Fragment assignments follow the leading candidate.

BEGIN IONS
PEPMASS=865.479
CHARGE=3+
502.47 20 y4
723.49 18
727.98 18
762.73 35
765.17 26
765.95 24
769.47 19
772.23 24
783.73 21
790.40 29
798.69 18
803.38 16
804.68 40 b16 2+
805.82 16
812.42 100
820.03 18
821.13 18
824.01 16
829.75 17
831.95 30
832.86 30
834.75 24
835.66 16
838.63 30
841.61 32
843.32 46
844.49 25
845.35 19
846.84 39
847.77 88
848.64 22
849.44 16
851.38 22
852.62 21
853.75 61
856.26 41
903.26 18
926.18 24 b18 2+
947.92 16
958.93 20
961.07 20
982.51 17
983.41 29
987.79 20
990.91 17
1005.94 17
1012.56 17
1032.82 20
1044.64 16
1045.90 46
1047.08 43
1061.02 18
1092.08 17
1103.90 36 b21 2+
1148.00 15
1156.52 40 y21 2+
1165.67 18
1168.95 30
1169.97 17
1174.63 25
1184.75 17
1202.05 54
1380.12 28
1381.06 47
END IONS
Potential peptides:
  LAVPPYANVDGAIVNLQDEILTIR (prob. 90%)
Chemical formula: C117H192N30O36
Intensity explained: 9%
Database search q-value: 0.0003
Residues whose order the peaks leave open: L1-V3, P4-L16, Q17-D18, E19-I20, T22-R24

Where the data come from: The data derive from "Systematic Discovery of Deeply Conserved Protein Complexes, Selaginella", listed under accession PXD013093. The analysed material came from Selaginella moellendorffii. Experimental condition: run type: fraction series; material: green tissue; extract: native protein extract, size exclusion chromatography; fraction: SEC fraction 20. Peptides were produced with trypsin as the protease. Instrument of acquisition: Orbitrap Fusion Lumos. Fragment masses are of low resolution, good to about 0.5 m/z.